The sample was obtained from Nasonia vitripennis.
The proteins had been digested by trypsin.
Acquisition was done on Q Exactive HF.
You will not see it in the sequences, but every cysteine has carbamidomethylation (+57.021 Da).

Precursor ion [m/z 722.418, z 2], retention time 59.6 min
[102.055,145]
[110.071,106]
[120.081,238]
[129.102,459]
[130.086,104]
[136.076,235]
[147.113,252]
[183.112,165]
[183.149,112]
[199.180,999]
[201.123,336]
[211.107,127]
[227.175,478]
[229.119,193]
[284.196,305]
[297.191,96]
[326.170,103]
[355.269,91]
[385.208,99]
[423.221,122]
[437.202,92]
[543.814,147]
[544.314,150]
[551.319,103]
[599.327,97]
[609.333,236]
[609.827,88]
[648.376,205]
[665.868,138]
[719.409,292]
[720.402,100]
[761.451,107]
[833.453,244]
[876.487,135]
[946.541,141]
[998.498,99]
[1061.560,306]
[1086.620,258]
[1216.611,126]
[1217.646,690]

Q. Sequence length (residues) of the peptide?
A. It contains 13 residues.

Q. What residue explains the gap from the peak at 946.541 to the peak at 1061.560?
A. The spacing of 115.019 matches aspartate (D), whose residue mass is 115.027.

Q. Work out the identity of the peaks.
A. [(147.113, "y1 +K"), (423.221, "y3 +FE"), (551.319, "y4 +K"), (719.409, "y6 +PA"), (833.453, "y7 +N"), (946.541, "y8 +I"), (1061.560, "y9 +D"), (1217.646, "y11 +GV"), (609.333, "y11++"), (665.868, "y12++ +I"), (227.175, "b2 +II"), (284.196, "b3 +G"), (129.102, "y1-H2O"), (130.086, "y1-NH3"), (876.487, "b9-NH3"), (199.180, "a2"), (201.123, "internal DI-CO"), (229.119, "internal DI"), (297.191, "internal PAK"), (385.208, "internal IGVD"), (102.055, "immonium E"), (120.081, "immonium F")]

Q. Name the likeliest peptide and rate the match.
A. IIGVDINPAKFEK - high, 90%

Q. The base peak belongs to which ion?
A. m/z 199.180 is due to a2, that is, the first 2 residues (II), charge 1+, minus CO.

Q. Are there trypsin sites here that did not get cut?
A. Missed cleavage count: 1; located after K10.